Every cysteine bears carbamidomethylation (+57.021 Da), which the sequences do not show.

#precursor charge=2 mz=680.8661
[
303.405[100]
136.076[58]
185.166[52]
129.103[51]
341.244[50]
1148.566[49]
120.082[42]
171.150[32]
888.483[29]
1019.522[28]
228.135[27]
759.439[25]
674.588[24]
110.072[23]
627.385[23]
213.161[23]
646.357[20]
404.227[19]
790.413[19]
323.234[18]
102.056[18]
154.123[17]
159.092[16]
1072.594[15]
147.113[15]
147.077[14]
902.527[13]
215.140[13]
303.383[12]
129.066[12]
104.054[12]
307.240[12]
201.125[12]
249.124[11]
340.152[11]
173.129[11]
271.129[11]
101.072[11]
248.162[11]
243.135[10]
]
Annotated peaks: 404.227 -> y4, 646.357 -> y6, 759.439 -> y7, 888.483 -> y8, 1019.522 -> y9, 1148.566 -> y10, 213.161 -> b2, 185.166 -> a2, 102.056 -> E immonium, 104.054 -> M immonium
Candidates:
- IVEMELELGTAR | high, 99%
Calculated monoisotopic mass: 1359.7068 Da
Precursor mass error: +8.0 ppm
Explained intensity: 28%
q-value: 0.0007
Precursor neutral mass: 1359.718 Da
Order taken from the database: I1-V2, E7-L8, G9-R12

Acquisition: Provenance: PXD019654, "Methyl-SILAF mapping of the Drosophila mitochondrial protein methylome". The sample originates from Drosophila melanogaster. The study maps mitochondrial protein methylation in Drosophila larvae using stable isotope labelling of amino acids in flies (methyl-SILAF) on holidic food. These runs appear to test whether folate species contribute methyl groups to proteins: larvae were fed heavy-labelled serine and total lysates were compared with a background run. Protease for the digest: trypsin. Fragmented by HCD.